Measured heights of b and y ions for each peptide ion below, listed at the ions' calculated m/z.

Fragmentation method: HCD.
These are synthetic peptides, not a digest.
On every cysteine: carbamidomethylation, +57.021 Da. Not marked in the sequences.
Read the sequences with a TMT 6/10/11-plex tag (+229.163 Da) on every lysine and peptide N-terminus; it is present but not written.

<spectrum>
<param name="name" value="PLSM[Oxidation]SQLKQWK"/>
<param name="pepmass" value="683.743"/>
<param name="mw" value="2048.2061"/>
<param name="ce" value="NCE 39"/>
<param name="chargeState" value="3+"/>
<peak_list>
  <peak mz="376.276" rel_int="100" ion="y1"/>
  <peak mz="562.355" rel_int="70" ion="y2"/>
  <peak mz="690.414" rel_int="54" ion="y3"/>
  <peak mz="440.307" rel_int="48" ion="b2"/>
  <peak mz="644.911" rel_int="48" ion="y6++"/>
  <peak mz="527.339" rel_int="35" ion="b3"/>
  <peak mz="688.427" rel_int="34" ion="y7++"/>
  <peak mz="524.339" rel_int="30" ion="y4++"/>
  <peak mz="580.881" rel_int="27" ion="y5++"/>
  <peak mz="680.407" rel_int="14" ion="b8++"/>
  <peak mz="1047.672" rel_int="14" ion="y4"/>
  <peak mz="744.436" rel_int="10" ion="b9++"/>
  <peak mz="1160.756" rel_int="7" ion="y5"/>
  <peak mz="837.476" rel_int="6" ion="b10++"/>
  <peak mz="327.223" rel_int="5" ion="b1"/>
  <peak mz="1375.846" rel_int="4" ion="y7"/>
</peak_list>
</spectrum>

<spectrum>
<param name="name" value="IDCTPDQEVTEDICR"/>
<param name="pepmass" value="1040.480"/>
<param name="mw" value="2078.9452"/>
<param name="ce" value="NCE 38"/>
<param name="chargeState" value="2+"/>
<peak_list>
  <peak mz="448.234" rel_int="100" ion="y3"/>
  <peak mz="458.281" rel_int="94" ion="b2"/>
  <peak mz="175.119" rel_int="42" ion="y1"/>
  <peak mz="343.254" rel_int="38" ion="b1"/>
  <peak mz="719.360" rel_int="38" ion="b4"/>
  <peak mz="618.312" rel_int="30" ion="b3"/>
  <peak mz="931.439" rel_int="24" ion="b6"/>
  <peak mz="563.261" rel_int="22" ion="y4"/>
  <peak mz="1149.521" rel_int="21" ion="y9"/>
  <peak mz="335.150" rel_int="15" ion="y2"/>
  <peak mz="1361.600" rel_int="13" ion="y11"/>
  <peak mz="892.419" rel_int="11" ion="y7"/>
  <peak mz="793.351" rel_int="8" ion="y6"/>
  <peak mz="1188.540" rel_int="8" ion="b8"/>
  <peak mz="1059.498" rel_int="6" ion="b7"/>
  <peak mz="1021.462" rel_int="4" ion="y8"/>
  <peak mz="1622.678" rel_int="4" ion="y13"/>
  <peak mz="1287.609" rel_int="3" ion="b9"/>
  <peak mz="1264.547" rel_int="2" ion="y10"/>
  <peak mz="1462.648" rel_int="2" ion="y12"/>
  <peak mz="1632.726" rel_int="2" ion="b12"/>
  <peak mz="1737.705" rel_int="1" ion="y14"/>
</peak_list>
</spectrum>

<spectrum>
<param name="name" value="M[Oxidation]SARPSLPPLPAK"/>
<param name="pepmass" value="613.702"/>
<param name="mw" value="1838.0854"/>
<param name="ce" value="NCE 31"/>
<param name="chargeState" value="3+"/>
<peak_list>
  <peak mz="544.366" rel_int="100" ion="y3"/>
  <peak mz="426.281" rel_int="79" ion="y6++"/>
  <peak mz="851.555" rel_int="44" ion="y6"/>
  <peak mz="648.371" rel_int="40" ion="b10++"/>
  <peak mz="754.502" rel_int="30" ion="y5"/>
  <peak mz="272.686" rel_int="29" ion="y3++"/>
  <peak mz="688.435" rel_int="29" ion="y11++"/>
  <peak mz="731.951" rel_int="24" ion="y12++"/>
  <peak mz="376.276" rel_int="18" ion="y1"/>
  <peak mz="543.302" rel_int="18" ion="b8++"/>
  <peak mz="494.776" rel_int="17" ion="b7++"/>
  <peak mz="988.545" rel_int="13" ion="b7"/>
  <peak mz="657.450" rel_int="11" ion="y4"/>
  <peak mz="591.829" rel_int="10" ion="b9++"/>
  <peak mz="346.192" rel_int="9" ion="b4++"/>
  <peak mz="447.313" rel_int="8" ion="y2"/>
  <peak mz="1148.724" rel_int="7" ion="y9"/>
  <peak mz="1295.734" rel_int="6" ion="b10"/>
  <peak mz="438.234" rel_int="5" ion="b6++"/>
  <peak mz="377.206" rel_int="3" ion="b1"/>
  <peak mz="377.755" rel_int="2" ion="y5++"/>
  <peak mz="691.376" rel_int="2" ion="b4"/>
  <peak mz="696.897" rel_int="2" ion="b11++"/>
  <peak mz="964.639" rel_int="2" ion="y7"/>
</peak_list>
</spectrum>

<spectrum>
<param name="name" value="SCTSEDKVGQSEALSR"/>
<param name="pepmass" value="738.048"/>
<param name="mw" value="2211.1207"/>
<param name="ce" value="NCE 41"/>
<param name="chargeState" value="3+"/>
<peak_list>
  <peak mz="652.380" rel_int="100" ion="y10++"/>
  <peak mz="175.119" rel_int="99" ion="y1"/>
  <peak mz="909.382" rel_int="99" ion="b6"/>
  <peak mz="847.427" rel_int="72" ion="y8"/>
  <peak mz="446.272" rel_int="70" ion="y4"/>
  <peak mz="633.824" rel_int="64" ion="b7++"/>
  <peak mz="883.935" rel_int="58" ion="b12++"/>
  <peak mz="317.202" rel_int="39" ion="b1"/>
  <peak mz="683.358" rel_int="37" ion="b8++"/>
  <peak mz="946.495" rel_int="34" ion="y9"/>
  <peak mz="775.898" rel_int="33" ion="b10++"/>
  <peak mz="1019.512" rel_int="31" ion="b15++"/>
  <peak mz="477.233" rel_int="30" ion="b2"/>
  <peak mz="919.454" rel_int="28" ion="b13++"/>
  <peak mz="662.347" rel_int="26" ion="y6"/>
  <peak mz="711.869" rel_int="26" ion="b9++"/>
  <peak mz="794.355" rel_int="26" ion="b5"/>
  <peak mz="578.281" rel_int="25" ion="b3"/>
  <peak mz="819.414" rel_int="24" ion="b11++"/>
  <peak mz="262.151" rel_int="23" ion="y2"/>
  <peak mz="665.313" rel_int="21" ion="b4"/>
  <peak mz="790.405" rel_int="15" ion="y7"/>
  <peak mz="709.894" rel_int="14" ion="y11++"/>
  <peak mz="375.235" rel_int="12" ion="y3"/>
  <peak mz="575.315" rel_int="12" ion="y5"/>
  <peak mz="948.470" rel_int="12" ion="y15++"/>
  <peak mz="817.931" rel_int="11" ion="y13++"/>
  <peak mz="868.455" rel_int="8" ion="y14++"/>
  <peak mz="774.415" rel_int="6" ion="y12++"/>
  <peak mz="975.996" rel_int="4" ion="b14++"/>
  <peak mz="1303.753" rel_int="4" ion="y10"/>
  <peak mz="1266.640" rel_int="3" ion="b7"/>
  <peak mz="1418.780" rel_int="3" ion="y11"/>
  <peak mz="1547.823" rel_int="2" ion="y12"/>
  <peak mz="1634.855" rel_int="2" ion="y13"/>
</peak_list>
</spectrum>

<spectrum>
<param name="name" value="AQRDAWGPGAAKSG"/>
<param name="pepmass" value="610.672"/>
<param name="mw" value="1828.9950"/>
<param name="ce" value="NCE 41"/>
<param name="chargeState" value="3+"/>
<peak_list>
  <peak mz="350.701" rel_int="100" ion="b4++"/>
  <peak mz="719.425" rel_int="83" ion="y6"/>
  <peak mz="591.366" rel_int="78" ion="y4"/>
  <peak mz="520.329" rel_int="69" ion="y3"/>
  <peak mz="816.478" rel_int="64" ion="y7"/>
  <peak mz="873.499" rel_int="59" ion="y8"/>
  <peak mz="584.807" rel_int="42" ion="b9++"/>
  <peak mz="700.394" rel_int="38" ion="b4"/>
  <peak mz="301.207" rel_int="34" ion="b1"/>
  <peak mz="620.325" rel_int="34" ion="b10++"/>
  <peak mz="662.403" rel_int="33" ion="y5"/>
  <peak mz="507.770" rel_int="31" ion="b7++"/>
  <peak mz="408.742" rel_int="25" ion="y7++"/>
  <peak mz="655.844" rel_int="25" ion="b11++"/>
  <peak mz="1014.532" rel_int="23" ion="b7"/>
  <peak mz="386.219" rel_int="19" ion="b5++"/>
  <peak mz="479.259" rel_int="17" ion="b6++"/>
  <peak mz="293.187" rel_int="16" ion="b3++"/>
  <peak mz="556.296" rel_int="14" ion="b8++"/>
  <peak mz="771.431" rel_int="14" ion="b5"/>
  <peak mz="1310.680" rel_int="14" ion="b11"/>
  <peak mz="957.510" rel_int="12" ion="b6"/>
  <peak mz="765.405" rel_int="9" ion="y13++"/>
  <peak mz="1059.578" rel_int="9" ion="y9"/>
  <peak mz="437.253" rel_int="8" ion="y8++"/>
  <peak mz="1130.616" rel_int="8" ion="y10"/>
  <peak mz="163.071" rel_int="6" ion="y2"/>
  <peak mz="1168.606" rel_int="6" ion="b9"/>
  <peak mz="1239.643" rel_int="5" ion="b10"/>
</peak_list>
</spectrum>